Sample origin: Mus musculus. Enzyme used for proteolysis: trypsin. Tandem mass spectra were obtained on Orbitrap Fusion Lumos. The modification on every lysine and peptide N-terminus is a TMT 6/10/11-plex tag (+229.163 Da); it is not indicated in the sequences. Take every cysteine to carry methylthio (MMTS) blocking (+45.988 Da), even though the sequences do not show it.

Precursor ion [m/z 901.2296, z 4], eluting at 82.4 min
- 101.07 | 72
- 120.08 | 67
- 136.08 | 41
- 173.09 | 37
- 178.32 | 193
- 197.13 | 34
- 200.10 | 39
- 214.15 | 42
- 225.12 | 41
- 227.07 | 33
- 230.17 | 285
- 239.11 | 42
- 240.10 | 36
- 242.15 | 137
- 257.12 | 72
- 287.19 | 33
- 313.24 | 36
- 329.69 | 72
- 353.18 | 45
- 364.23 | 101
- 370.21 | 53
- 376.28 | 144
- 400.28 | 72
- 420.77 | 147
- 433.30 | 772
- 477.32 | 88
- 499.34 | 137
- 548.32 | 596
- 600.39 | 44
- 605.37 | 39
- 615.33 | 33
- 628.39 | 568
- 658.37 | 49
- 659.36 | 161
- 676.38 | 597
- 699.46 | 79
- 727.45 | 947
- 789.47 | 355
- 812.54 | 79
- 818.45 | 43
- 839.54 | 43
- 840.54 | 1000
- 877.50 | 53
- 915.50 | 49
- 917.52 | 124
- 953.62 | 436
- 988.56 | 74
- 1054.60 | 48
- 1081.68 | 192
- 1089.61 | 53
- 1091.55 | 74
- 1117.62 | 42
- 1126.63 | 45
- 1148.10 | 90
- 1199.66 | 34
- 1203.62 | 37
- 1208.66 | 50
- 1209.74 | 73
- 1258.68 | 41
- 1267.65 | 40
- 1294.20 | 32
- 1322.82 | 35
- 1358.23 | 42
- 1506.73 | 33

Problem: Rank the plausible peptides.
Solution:
1. GLVEVIIQQLS(ph)EDDKGSYTAQLQDGK, probability 0.98

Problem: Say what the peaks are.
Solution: 101.07: immonium Q, 136.08: immonium Y, 173.09: internal TA, 200.10: internal AQ, 214.15: internal IQ-CO, 230.17: whole tag, 242.15: internal IQ, 257.12: internal QQ, 287.19: b1, 329.69: y4-H2O++, 370.21: internal IQQ, 376.28: y1, 400.28: b2, 433.30: y2, 499.34: b3, 548.32: y3, 600.39: a4, 628.39: b4, 658.37: y4-H2O, 659.36: y4-NH3, 676.38: y4, 699.46: a5, 727.45: b5, 789.47: y5, 812.54: a6, 840.54: b6, 877.50: y12++, 917.52: y6, 953.62: b7, 988.56: y7, 1054.60: b15-H3PO4++, 1081.68: b8, 1089.61: y8, 1091.55: y16-H3PO4++, 1126.63: b17-H3PO4++, 1148.10: y17-H3PO4++, 1209.74: b9, 1258.68: b19-H3PO4++, 1294.20: b20-H3PO4++, 1322.82: b10, 1358.23: b21-H3PO4++